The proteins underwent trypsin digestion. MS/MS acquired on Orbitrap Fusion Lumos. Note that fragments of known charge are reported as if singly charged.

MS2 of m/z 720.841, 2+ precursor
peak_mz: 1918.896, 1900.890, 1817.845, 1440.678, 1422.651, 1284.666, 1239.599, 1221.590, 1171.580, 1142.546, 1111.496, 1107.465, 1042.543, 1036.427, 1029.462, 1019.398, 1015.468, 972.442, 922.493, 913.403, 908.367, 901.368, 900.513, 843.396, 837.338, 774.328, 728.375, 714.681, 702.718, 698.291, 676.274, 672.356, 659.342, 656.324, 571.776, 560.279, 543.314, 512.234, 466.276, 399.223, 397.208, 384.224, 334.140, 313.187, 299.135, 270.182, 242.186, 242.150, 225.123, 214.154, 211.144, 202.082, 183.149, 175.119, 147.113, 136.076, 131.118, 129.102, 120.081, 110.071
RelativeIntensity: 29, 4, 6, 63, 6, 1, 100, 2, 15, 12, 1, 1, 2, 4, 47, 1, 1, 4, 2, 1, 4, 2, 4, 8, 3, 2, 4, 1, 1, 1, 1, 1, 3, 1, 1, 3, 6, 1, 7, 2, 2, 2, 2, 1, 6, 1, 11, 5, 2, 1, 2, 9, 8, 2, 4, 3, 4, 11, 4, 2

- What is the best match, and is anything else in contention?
  SNPLGEDFDYRK
Estimated confidence: almost certain
Not ruled out: none

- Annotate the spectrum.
    147.11 y1
  466.28 y3
  728.38 y5
  843.40 y6
  972.44 y7
  1029.46 y8
  1142.55 y9
  571.78 y9++
  1239.60 y10
  202.08 b2
  299.14 b3
  129.10 y1-H2O
  1221.59 y10-H2O
  1440.68 precursor
  183.15 int(PL-CO)
  211.14 int(PL)
  397.21 int(PLGE)
  512.23 int(PLGED)
  120.08 immonium F
  136.08 immonium Y